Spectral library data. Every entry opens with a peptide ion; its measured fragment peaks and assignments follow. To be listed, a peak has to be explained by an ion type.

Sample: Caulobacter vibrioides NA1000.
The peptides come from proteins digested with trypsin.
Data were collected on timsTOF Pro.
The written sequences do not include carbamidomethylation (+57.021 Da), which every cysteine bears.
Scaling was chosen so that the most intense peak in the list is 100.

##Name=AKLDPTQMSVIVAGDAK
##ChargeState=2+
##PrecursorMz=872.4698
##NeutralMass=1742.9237
313.227 : 4 (b_3)
390.200 : 1 (y_4)
428.249 : 12 (b_4)
461.231 : 1 (y_5)
560.300 : 4 (y_6)
673.391 : 2 (y_7)
754.417 : 1 (b_7)
859.491 : 2 (y_9)
1316.679 : 3 (y_13)
1672.889 : 2 (y_16)
1743.933 : 100 (precursor)
Reliability: firm, 99%

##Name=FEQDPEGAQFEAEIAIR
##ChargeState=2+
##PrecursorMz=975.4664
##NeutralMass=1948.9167
244.092 : 2 (int. QD)
277.118 : 3 (b_2)
288.202 : 1 (y_2)
359.241 : 10 (y_3)
377.183 : 1 (a_3)
405.176 : 9 (b_3)
455.302 : 1 (y_4-NH3)
472.322 : 6 (y_4)
503.179 : 2 (b_4-NH3)
520.202 : 20 (b_4)
601.366 : 3 (y_5)
602.822 : 1 (y_11^2)
617.257 : 4 (b_5)
672.402 : 10 (y_6)
706.853 : 1 (y_13-H2O^2)
746.299 : 5 (b_6)
801.448 : 6 (y_7)
856.355 : 4 (b_8-H2O)
874.352 : 9 (b_8)
948.522 : 5 (y_8)
966.455 : 5 (precursor-H2O^2)
1002.409 : 2 (b_9)
1076.578 : 5 (y_9)
1147.613 : 3 (y_10)
1149.478 : 1 (b_10)
1204.633 : 4 (y_11)
1430.737 : 20 (y_13)
1545.752 : 3 (y_14)
1673.825 : 12 (y_15)
1949.920 : 100 (precursor)
Reliability: firm, 99%

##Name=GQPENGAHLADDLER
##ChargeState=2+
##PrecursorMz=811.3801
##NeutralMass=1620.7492
396.177 : 2 (b_8^2)
417.245 : 3 (y_3)
548.769 : 4 (y_10^2)
583.243 : 3 (b_6)
605.792 : 15 (y_11^2)
637.253 : 5 (b_7-NH3)
763.346 : 2 (a_8)
774.319 : 1 (b_8-NH3)
791.346 : 2 (b_8)
831.429 : 3 (y_7)
904.432 : 2 (b_9)
968.483 : 13 (y_8)
1096.539 : 4 (y_10)
1193.558 : 2 (y_11-NH3)
1205.536 : 1 (b_12)
1210.573 : 7 (y_11)
1339.630 : 2 (y_12)
1621.757 : 100 (precursor)
Reliability: firm, 99%

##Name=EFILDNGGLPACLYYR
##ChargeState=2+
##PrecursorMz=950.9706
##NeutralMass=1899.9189
249.123 : 6 (a_2)
259.106 : 2 (b_2-H2O)
277.116 : 20 (b_2)
325.187 : 2 (int. GGLP)
338.179 : 10 (y_2)
342.203 : 3 (int. ILD)
343.162 : 2 (int. LDN)
344.119 : 4 (int. DNGG)
372.192 : 16 (b_3-H2O)
390.200 : 23 (b_3)
456.247 : 2 (int. ILDN)
475.286 : 3 (a_4)
485.277 : 4 (b_4-H2O)
501.245 : 18 (y_3)
503.289 : 8 (b_4)
600.302 : 4 (b_5-H2O)
614.331 : 10 (y_4)
618.312 : 5 (b_5)
715.324 : 5 (b_6-NH3)
732.358 : 5 (b_6)
771.377 : 3 (b_7-H2O)
772.345 : 2 (b_7-NH3)
774.366 : 10 (y_5)
789.368 : 2 (b_7)
812.907 : 6 (y_14^2)
829.369 : 14 (b_8-NH3)
845.391 : 14 (y_6)
941.469 : 2 (b_9-H2O)
941.958 : 6 (precursor-H2O^2)
942.445 : 100 (y_7)
959.480 : 20 (b_9)
1055.538 : 5 (y_8)
1112.558 : 10 (y_9)
1169.572 : 9 (y_10)
1283.615 : 13 (y_11)
1398.640 : 13 (y_12)
1511.740 : 9 (y_13)
Reliability: firm, 99%